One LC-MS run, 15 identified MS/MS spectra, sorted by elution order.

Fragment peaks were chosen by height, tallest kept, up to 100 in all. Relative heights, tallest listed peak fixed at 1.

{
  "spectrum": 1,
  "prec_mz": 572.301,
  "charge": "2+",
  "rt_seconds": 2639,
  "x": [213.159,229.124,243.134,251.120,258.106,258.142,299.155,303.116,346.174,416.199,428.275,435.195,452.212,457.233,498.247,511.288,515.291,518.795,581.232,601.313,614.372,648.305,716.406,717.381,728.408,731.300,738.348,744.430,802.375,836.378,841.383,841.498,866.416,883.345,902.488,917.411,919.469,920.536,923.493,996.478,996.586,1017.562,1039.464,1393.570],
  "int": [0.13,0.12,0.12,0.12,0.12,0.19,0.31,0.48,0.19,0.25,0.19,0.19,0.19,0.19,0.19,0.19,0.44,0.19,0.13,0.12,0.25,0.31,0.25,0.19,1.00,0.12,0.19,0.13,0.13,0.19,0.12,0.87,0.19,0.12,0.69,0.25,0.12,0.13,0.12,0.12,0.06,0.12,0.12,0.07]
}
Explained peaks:
  728.408 y7
  841.498 y8
  303.116 b3
  515.291 y5
  416.199 b4
  614.372 y6
Proposed peptide: NGMLNVSPVGR (strong)
Matched intensity: 33% | Precursor neutral mass: 1142.587 Da

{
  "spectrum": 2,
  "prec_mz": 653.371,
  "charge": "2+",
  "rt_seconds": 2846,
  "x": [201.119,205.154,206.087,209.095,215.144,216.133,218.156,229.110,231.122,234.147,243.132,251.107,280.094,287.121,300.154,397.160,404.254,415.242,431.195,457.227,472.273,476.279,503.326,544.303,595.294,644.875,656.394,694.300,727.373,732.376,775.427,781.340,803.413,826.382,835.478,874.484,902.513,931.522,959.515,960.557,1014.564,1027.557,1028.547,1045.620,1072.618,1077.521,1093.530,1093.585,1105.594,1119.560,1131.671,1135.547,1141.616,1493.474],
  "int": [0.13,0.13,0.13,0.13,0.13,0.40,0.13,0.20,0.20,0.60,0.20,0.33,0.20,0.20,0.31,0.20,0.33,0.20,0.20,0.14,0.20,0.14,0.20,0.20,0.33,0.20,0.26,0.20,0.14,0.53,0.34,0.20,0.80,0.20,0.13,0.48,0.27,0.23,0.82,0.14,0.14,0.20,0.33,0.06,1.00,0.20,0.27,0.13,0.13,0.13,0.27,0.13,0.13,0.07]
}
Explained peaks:
  1072.618 b10
  959.515 b9
  803.413 b7
  234.147 y2
  732.376 b6
  216.133 y2-H2O
  404.254 y4
  902.513 b8
  931.522 a9
  503.326 y5
  644.875 p-NH3++
  1141.616 b11-H2O
Proposed peptide: AIRYPMAVGLSK (strong)
Matched intensity: 40% | Precursor neutral mass: 1304.727 Da

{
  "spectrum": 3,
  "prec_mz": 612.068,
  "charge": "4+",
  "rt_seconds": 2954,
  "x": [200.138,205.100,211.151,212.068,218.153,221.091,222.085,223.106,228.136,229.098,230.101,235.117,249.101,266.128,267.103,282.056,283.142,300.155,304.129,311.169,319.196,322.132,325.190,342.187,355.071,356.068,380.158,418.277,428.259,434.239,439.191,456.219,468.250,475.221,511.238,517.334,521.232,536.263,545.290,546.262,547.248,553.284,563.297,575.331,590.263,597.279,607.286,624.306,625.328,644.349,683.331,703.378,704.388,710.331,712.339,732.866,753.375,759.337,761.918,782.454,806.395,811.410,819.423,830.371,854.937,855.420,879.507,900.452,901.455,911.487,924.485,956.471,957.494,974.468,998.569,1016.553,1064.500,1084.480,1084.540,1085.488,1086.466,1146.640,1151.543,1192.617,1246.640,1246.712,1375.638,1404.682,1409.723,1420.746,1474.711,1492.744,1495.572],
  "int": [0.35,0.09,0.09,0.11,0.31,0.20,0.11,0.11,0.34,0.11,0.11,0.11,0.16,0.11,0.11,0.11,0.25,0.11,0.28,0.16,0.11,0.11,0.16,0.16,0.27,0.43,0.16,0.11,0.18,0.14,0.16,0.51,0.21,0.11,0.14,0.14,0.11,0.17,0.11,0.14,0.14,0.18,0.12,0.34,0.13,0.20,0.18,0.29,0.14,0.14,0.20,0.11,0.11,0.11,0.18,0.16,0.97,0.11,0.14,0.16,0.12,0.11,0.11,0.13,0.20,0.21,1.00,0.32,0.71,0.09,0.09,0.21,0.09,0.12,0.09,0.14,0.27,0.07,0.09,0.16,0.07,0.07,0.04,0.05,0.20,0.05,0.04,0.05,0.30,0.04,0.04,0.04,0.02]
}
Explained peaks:
  879.507 y8
  456.219 b4
  200.138 a2
  228.136 b2
  218.153 y2
  1409.723 y12
  624.306 b6
  283.142 int(NPA)
  956.471 b17-NH3++
  468.250 int(PAIAD)
  854.937 y15++
  1246.640 y11
  607.286 b6-NH3
  439.191 b4-NH3
  782.454 y7
  1016.553 y9
  517.334 y5
  761.918 y13++
  563.297 int(PHQVT)
  300.155 int(IAD)
  819.423 y14++
  911.487 y16++
  998.569 y9-H2O
Proposed peptide: NINNPAIADIYTEHPHQVTVAK (very strong)
Matched intensity: 34% | Precursor neutral mass: 2444.243 Da

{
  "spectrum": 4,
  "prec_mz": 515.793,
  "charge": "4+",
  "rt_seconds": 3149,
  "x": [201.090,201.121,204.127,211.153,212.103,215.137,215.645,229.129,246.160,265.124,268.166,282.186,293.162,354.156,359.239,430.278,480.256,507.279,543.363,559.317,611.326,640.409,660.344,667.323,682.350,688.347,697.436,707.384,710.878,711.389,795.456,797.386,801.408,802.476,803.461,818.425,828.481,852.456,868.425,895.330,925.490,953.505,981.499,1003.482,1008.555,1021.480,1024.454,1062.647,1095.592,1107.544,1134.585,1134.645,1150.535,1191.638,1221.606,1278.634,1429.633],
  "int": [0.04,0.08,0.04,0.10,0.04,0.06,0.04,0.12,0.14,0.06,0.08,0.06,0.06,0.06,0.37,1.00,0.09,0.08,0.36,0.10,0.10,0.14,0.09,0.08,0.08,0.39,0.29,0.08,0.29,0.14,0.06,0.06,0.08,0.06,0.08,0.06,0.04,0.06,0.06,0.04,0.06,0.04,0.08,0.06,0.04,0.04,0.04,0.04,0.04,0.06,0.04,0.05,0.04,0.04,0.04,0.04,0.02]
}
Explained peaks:
  430.278 y4
  359.239 y3
  543.363 y5
  697.436 y7
  710.878 b14++
  640.409 y6
  246.160 y2
  229.129 y2-NH3
  201.121 b2
  268.166 int(PLG)
  215.645 y4++
  1191.638 b11
Proposed peptide: ISLSHEKEPLGTAGPLALAR (strong)
Matched intensity: 49% | Precursor neutral mass: 2059.143 Da

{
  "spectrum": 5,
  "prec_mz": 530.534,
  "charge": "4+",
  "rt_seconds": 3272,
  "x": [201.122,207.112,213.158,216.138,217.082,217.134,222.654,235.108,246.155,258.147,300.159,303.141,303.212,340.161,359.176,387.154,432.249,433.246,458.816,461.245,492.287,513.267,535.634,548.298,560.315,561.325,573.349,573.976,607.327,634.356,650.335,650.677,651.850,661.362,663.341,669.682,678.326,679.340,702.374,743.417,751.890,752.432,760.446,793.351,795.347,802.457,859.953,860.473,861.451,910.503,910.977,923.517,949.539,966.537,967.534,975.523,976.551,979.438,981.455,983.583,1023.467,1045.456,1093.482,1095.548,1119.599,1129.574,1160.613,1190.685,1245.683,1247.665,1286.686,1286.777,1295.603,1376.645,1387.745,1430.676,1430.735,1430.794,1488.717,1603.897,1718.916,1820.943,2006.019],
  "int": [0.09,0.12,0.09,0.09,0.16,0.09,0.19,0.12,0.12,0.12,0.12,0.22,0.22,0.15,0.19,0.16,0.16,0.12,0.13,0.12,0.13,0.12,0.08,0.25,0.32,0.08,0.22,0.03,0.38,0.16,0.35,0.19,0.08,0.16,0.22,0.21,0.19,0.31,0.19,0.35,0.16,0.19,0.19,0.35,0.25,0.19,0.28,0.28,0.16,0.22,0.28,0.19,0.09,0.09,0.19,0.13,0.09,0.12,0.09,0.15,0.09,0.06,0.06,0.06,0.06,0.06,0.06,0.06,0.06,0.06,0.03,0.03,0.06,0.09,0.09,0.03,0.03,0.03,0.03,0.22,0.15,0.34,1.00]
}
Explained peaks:
  2006.019 y17
  607.327 y15+++
  743.417 y12-NH3++
  650.335 y16+++
  859.953 y14++
  910.503 y15++
  1603.897 y13
  573.349 y4
  222.654 y3++
  802.457 y13++
  1718.916 y14
  492.287 y8++
  300.159 b3
  966.537 y8-NH3
  561.325 y9-H2O++
Proposed peptide: LGETDTSLYRPALEELRR (strong)
Matched intensity: 30% | Precursor neutral mass: 2118.107 Da

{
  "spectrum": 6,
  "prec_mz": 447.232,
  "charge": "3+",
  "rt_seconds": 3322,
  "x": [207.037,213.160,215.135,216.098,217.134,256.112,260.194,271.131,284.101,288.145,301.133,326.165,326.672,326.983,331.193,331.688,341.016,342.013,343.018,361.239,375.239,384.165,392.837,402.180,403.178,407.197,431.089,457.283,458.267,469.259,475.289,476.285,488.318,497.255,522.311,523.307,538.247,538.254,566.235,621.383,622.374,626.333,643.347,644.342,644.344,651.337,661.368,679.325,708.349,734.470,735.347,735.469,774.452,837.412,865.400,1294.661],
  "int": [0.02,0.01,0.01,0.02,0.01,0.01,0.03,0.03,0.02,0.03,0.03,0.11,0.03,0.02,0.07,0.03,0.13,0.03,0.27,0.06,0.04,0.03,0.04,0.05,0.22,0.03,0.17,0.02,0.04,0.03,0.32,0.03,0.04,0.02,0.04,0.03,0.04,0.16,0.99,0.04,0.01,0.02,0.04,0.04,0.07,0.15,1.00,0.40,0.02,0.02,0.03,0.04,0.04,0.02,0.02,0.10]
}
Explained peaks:
  661.368 y5
  566.235 b4
  679.325 b5
  475.289 y4
  403.178 b3
  331.193 y5++
  361.239 y3
  402.180 int(WNT)
  643.347 y5-H2O
  538.247 a4
  644.342 y5-NH3
  458.267 y4-NH3
  774.452 y6
  260.194 y2
  384.165 int(WNT-H2O)
  469.259 y7++
  288.145 b2
  457.283 y4-H2O
  865.400 b6
  216.098 int(NT)
  837.412 a6
Proposed peptide: MRDYIWNTLK (very strong)
Matched intensity: 65% | Precursor neutral mass: 1338.674 Da

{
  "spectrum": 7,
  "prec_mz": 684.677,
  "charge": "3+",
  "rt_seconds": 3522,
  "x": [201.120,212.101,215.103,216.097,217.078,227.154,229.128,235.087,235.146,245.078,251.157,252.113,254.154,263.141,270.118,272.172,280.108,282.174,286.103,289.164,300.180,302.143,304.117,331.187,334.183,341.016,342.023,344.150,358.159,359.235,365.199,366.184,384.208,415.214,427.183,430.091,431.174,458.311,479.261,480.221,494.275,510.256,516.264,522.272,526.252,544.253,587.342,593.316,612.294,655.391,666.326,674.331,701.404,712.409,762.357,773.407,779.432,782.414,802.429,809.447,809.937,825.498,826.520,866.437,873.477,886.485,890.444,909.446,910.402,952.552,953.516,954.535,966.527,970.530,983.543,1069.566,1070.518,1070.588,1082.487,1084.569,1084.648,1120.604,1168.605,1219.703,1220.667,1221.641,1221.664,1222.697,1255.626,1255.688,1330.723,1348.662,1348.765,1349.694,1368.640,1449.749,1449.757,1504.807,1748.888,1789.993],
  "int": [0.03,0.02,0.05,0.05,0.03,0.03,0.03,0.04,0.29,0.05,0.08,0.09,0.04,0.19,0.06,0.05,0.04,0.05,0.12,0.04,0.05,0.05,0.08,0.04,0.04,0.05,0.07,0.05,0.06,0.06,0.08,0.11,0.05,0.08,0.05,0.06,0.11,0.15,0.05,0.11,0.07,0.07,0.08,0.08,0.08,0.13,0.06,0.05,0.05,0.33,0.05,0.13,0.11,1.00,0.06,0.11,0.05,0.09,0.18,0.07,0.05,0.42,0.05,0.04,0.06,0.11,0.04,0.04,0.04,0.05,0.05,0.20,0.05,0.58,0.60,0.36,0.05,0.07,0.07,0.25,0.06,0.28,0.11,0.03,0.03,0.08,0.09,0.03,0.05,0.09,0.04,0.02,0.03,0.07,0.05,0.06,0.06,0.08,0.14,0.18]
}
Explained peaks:
  970.530 y9
  1084.569 y10
  802.429 y7
  458.311 y4
  1748.888 y15
  286.103 b3-H2O
  480.221 int(DIHN)
  701.404 y6
  773.407 y14-NH3++
  304.117 b3
  1221.641 y11
  1082.487 b9
  1449.749 y13
  359.235 y3
  587.342 y5
  873.477 y8
  612.294 int(PATNEV)
  479.261 int(LDIH)
  953.516 y9-NH3
  866.437 y15-NH3++
  229.128 y2-NH3
Proposed peptide: SSEWLDIHNPATNEVIAR (very strong)
Matched intensity: 23% | Precursor neutral mass: 2051.009 Da

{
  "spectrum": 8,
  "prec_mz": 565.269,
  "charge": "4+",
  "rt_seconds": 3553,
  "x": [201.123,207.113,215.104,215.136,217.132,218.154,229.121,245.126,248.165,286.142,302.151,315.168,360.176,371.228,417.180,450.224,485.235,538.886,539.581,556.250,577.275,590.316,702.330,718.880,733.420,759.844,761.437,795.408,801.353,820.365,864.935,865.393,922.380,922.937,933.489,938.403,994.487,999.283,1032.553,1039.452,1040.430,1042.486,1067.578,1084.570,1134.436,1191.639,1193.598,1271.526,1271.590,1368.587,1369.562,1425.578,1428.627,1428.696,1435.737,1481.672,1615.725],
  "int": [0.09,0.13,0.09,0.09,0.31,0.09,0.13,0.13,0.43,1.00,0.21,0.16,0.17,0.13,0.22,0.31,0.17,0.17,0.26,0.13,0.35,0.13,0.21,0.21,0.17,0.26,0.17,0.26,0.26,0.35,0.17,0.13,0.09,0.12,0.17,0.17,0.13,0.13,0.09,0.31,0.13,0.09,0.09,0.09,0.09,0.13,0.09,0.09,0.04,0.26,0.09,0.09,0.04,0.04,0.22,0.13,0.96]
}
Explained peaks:
  286.142 int(GLD)
  1615.725 y15
  248.165 y2
  577.275 int(PDGGHL)
  450.224 y4
  1039.452 y9
  759.844 y14++
  801.353 y7
  302.151 b3
  702.330 y13++
  938.403 y8
  1271.590 y11-H2O
Proposed peptide: IMGLDLPDGGHLTHGYMSDTK (strong)
Matched intensity: 41% | Precursor neutral mass: 2257.047 Da

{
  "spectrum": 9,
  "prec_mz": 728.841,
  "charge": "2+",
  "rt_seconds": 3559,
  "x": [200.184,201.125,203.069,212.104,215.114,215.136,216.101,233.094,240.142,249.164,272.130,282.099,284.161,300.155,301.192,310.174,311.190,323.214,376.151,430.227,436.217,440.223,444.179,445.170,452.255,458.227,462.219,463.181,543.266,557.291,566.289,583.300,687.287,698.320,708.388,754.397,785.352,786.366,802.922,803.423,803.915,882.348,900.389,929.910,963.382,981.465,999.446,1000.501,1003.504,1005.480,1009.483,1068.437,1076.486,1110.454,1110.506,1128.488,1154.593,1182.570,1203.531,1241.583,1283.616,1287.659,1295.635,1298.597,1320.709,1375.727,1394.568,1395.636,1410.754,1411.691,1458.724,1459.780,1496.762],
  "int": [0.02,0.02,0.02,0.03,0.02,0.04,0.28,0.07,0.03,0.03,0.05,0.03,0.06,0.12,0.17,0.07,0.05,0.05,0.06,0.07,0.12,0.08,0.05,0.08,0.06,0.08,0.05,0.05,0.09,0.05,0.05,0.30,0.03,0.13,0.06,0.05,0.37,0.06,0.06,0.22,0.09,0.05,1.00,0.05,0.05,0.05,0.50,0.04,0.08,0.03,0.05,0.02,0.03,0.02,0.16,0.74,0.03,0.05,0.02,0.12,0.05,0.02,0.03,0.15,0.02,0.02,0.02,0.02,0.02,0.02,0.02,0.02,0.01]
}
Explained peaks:
  900.389 y8
  1128.488 y10
  999.446 y9
  785.352 y7
  583.300 y5
  216.101 b3
  1110.506 y10-H2O
  1298.597 y12
  698.320 y6
  300.155 int(GLE)
  1241.583 y11
  458.227 b5
  430.227 a5
  557.291 b6
Proposed peptide: SAGLEVDSDFGGFR (very strong)
Matched intensity: 58% | Precursor neutral mass: 1455.667 Da

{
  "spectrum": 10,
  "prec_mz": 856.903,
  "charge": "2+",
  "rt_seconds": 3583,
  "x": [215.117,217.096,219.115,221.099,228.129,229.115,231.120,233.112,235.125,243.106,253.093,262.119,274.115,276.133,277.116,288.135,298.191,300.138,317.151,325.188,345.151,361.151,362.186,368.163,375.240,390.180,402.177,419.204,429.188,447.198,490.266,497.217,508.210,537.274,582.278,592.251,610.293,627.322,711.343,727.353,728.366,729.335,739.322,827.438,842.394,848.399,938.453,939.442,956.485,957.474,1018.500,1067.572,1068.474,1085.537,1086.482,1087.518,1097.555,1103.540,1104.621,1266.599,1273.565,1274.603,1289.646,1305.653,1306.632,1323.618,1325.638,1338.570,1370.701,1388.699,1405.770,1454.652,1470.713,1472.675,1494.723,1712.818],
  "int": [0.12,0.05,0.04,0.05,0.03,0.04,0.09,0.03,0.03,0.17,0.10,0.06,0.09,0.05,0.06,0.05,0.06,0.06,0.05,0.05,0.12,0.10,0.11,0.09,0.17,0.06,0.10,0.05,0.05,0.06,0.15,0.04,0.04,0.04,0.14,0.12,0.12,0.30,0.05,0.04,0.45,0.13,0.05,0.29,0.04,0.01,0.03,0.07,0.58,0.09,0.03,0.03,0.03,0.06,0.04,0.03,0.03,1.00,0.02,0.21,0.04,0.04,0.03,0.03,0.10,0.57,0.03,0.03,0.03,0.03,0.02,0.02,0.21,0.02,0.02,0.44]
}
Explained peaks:
  1103.540 y9
  956.485 y8
  1323.618 y11
  728.366 y6
  627.322 y5
  827.438 y7
  1266.599 y10
  1470.713 y12
  375.240 y3
  243.106 b4
  490.266 y4
  592.251 b7-H2O
  610.293 y5-NH3
  1306.632 y11-NH3
  253.093 int(HD)
  368.163 int(FGY)
  939.442 y8-NH3
  277.116 int(FE)
  390.180 b5
  447.198 b6
  1085.537 y9-H2O
  739.322 b8-H2O
  276.133 int(GAF)
  419.204 a6
  429.188 b6-H2O
  711.343 y6-NH3
  727.353 y12-NH3++
  1086.482 b11
  938.453 y8-H2O
  1338.570 b13
  1068.474 b11-H2O
  848.399 p-NH3++
Proposed peptide: GGGAFGYFEVTHDISR (very strong)
Matched intensity: 66% | Precursor neutral mass: 1711.791 Da

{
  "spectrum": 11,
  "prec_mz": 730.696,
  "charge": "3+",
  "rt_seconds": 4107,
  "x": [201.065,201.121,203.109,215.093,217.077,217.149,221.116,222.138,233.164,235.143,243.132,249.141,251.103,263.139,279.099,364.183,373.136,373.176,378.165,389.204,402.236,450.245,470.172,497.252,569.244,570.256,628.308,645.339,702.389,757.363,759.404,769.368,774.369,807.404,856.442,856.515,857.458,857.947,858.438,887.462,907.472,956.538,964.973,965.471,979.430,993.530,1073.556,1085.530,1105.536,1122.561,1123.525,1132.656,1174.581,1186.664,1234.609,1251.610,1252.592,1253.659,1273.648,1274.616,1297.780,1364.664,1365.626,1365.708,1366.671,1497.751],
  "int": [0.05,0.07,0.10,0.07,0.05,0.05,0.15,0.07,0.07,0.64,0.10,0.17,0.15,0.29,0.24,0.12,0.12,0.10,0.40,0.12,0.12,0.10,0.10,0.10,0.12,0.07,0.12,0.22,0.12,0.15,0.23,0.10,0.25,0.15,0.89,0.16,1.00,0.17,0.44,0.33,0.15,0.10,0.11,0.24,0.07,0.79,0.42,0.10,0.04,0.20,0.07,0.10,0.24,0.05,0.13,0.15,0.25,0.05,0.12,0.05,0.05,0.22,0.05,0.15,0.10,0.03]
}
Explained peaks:
  856.442 y8
  993.530 y9
  235.143 a2
  378.165 b3
  263.139 b2
  759.404 y7
  1364.664 y12
  1122.561 y10
  1251.610 y11
  373.136 int(GGEE)
  702.389 y6
  497.252 y9++
  1105.536 y10-NH3
Proposed peptide: VYDVTTFLEEHPGGEEVLR (very strong)
Matched intensity: 35% | Precursor neutral mass: 2189.066 Da

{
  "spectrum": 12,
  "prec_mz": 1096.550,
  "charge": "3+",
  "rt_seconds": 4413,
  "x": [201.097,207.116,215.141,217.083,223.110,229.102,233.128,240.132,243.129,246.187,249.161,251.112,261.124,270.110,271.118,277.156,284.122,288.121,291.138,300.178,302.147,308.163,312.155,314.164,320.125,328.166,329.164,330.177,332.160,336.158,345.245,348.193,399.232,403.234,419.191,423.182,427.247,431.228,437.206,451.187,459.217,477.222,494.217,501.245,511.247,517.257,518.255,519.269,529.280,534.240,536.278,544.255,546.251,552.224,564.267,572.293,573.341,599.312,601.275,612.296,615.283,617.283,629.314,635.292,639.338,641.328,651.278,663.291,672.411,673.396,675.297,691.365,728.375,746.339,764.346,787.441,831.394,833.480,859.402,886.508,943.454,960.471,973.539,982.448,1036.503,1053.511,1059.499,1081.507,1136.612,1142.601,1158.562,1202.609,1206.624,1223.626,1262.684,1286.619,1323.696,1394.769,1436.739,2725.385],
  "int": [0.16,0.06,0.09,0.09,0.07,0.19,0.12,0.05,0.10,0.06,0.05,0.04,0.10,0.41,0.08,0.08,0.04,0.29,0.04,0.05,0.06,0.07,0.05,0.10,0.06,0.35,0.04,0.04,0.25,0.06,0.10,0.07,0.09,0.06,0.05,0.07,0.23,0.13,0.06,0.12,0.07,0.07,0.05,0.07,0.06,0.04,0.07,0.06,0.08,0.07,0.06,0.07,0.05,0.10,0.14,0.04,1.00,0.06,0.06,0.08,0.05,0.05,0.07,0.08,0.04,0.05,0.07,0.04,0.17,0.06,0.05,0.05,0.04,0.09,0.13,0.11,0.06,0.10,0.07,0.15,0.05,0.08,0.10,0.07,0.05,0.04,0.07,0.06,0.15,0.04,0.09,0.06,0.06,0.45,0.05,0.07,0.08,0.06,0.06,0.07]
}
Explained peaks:
  573.341 y5
  1223.626 y11
  270.110 b3-H2O
  328.166 int(VPM)
  288.121 b3
  332.160 int(PYA)
  672.411 y6
  886.508 y8
  1136.612 y10
  564.267 b5
  764.346 b7
  431.228 int(PYAV)
  451.187 b4
  787.441 y7
  345.245 y3
  973.539 y9
  746.339 b7-H2O
  217.083 b2
  635.292 b6
  348.193 int(AYL)
  1206.624 y11-NH3
  437.206 int(VSYS)
  1202.609 b11-H2O
  336.158 int(TAY)
  546.251 b5-H2O
  312.155 int(DVP)
  617.283 b6-H2O
Proposed peptide: DTAYLAELETLDNGKPYAVSYSVDVPMVVK (strong)
Matched intensity: 48% | Precursor neutral mass: 3286.628 Da

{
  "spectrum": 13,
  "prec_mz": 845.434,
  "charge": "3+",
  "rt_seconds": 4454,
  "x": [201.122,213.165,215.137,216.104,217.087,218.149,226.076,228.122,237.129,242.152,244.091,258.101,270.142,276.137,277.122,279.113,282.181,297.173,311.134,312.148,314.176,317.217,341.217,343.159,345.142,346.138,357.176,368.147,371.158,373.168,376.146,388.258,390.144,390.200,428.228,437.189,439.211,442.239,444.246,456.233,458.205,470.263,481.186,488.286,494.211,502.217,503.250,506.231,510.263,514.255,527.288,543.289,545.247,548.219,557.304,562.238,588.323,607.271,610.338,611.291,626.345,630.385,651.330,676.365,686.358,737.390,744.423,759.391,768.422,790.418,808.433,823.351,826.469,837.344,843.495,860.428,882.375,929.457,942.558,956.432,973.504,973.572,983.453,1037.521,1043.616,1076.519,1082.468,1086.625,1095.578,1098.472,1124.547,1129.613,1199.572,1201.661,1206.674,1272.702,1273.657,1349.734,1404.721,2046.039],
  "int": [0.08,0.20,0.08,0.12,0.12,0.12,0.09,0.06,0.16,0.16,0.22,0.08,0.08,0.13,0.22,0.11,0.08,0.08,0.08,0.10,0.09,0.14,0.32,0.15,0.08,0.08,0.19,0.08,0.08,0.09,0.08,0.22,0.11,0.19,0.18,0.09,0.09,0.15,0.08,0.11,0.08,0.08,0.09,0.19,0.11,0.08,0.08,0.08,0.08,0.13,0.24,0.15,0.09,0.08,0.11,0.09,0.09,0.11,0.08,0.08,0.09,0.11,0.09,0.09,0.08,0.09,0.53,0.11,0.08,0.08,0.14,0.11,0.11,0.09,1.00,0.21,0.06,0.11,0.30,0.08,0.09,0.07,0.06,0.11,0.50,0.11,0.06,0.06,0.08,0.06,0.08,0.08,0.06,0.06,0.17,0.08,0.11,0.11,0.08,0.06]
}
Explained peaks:
  843.495 y8
  744.423 y7
  1043.616 y10
  341.217 b3
  942.558 y9
  388.258 y4
  357.176 int(NEI)
  488.286 b4
  1206.674 y11
  242.152 int(AVA)
  343.159 int(VNE)
  317.217 y3
  218.149 y2
  759.391 b7-H2O
  630.385 y6
  826.469 y8-NH3
  201.122 y2-NH3
  1404.721 y13-H2O
  1199.572 b11
Proposed peptide: VLQFMGTSTFSEYTVVNEIAVAK (very strong)
Matched intensity: 36% | Precursor neutral mass: 2533.280 Da

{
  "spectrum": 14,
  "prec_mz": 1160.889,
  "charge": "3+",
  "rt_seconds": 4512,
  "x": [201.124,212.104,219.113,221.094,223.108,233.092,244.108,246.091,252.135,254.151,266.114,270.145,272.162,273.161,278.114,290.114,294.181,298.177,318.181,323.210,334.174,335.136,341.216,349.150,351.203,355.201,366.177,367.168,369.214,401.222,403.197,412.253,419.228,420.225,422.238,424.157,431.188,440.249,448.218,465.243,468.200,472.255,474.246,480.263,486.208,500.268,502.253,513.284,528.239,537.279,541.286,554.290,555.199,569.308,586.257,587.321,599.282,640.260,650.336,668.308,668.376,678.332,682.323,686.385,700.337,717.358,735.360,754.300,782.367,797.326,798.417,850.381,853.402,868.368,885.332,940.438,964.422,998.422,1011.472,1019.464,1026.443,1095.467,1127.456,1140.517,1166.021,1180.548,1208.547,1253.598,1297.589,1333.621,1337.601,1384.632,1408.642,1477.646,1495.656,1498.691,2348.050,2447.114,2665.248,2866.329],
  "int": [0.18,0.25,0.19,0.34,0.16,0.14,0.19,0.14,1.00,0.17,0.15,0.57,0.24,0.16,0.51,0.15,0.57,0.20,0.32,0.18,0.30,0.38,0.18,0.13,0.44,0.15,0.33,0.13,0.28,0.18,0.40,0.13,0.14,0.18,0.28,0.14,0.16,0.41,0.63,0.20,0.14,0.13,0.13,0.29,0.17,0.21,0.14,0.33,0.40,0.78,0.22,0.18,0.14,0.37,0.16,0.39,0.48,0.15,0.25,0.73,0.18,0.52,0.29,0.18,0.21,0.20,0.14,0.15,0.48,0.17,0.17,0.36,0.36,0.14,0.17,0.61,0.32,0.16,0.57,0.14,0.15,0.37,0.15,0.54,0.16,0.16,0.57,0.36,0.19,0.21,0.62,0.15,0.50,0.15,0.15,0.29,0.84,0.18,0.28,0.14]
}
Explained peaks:
  252.135 int(PAT-H2O)
  2348.050 y21
  537.279 y4
  448.218 b4
  940.438 y8
  294.181 y2
  1011.472 y9
  270.145 int(PAT)
  1140.517 y10
  678.332 int(PISGWH)
  599.282 b6-NH3
  782.367 y6
  440.249 int(PATVA)
  528.239 b5-NH3
  587.321 int(PATVAF)
  335.136 int(GYN)
  1253.598 y11
  853.402 y7
  318.181 int(VAF)
  334.174 b3
  1498.691 y13
  480.263 y3
  2665.248 y24
  369.214 int(PATV)
  272.162 int(ATV)
  700.337 b7-NH3
  298.177 int(PIS)
  717.358 b7
  1297.589 y23++
  420.225 a4
  2447.114 y22
  254.151 int(ATV-H2O)
  798.417 b8-H2O
  1166.021 y21-NH3++
  431.188 b4-NH3
  355.201 int(PISG)
  1384.632 y12
  419.228 int(TVAF)
  468.200 int(SGWH)
  424.157 int(HGDN)
Proposed peptide: IGYNPATVAFVPISGWHGDNMLEASANMGWFK (very strong)
Matched intensity: 51% | Precursor neutral mass: 3479.645 Da

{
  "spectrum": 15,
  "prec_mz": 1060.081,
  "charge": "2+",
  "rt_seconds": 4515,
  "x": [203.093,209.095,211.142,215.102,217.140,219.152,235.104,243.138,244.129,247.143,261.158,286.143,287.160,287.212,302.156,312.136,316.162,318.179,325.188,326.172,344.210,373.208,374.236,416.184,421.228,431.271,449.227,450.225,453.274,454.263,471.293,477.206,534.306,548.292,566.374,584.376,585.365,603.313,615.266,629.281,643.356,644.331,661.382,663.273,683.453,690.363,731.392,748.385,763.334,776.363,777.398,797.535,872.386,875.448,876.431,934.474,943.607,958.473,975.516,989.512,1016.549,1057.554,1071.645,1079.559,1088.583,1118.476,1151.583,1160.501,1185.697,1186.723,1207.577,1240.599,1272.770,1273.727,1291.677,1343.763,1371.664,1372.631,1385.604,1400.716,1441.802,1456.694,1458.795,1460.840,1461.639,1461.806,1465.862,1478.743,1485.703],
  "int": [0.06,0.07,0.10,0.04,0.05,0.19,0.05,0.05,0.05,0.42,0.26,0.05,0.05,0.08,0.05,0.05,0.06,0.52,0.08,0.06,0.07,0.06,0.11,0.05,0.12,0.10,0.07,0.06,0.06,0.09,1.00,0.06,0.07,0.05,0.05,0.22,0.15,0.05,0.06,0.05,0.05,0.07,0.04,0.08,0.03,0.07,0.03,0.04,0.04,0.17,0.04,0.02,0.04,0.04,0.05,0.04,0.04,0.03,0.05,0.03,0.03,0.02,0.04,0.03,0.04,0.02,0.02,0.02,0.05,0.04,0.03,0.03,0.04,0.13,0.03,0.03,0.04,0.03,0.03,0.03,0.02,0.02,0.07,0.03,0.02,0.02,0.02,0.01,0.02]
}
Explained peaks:
  471.293 y4
  318.179 b3
  247.143 b2
  261.158 y2
  584.376 y5
  219.152 a2
  421.228 a4
  374.236 y3
  211.142 int(LP)
  454.263 y4-NH3
  325.188 int(PLN)
  449.227 b4
  1458.795 y15
  244.129 y2-NH3
  302.156 int(VAM)
  1185.697 y12
  643.356 b6-H2O
  943.607 y8
  215.102 int(VD)
  661.382 b6
  934.474 b9
  1071.645 y10
  683.453 y6
  1343.763 y14
Proposed peptide: FVAMIVDASGGGAFLVLPLNK (very strong)
Matched intensity: 54% | Precursor neutral mass: 2118.147 Da

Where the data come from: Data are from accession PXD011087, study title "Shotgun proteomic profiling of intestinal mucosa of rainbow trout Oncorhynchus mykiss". The specimen is from Oncorhynchus mykiss. Sample details: material: posterior intestinal mucosa; treatment: Yersinia ruckeri biotype 2 (A7959-11) bath exposure; time: 3 days post exposure; extract: FASP tryptic digest. The protease here was trypsin. Data were collected on TripleTOF 5600.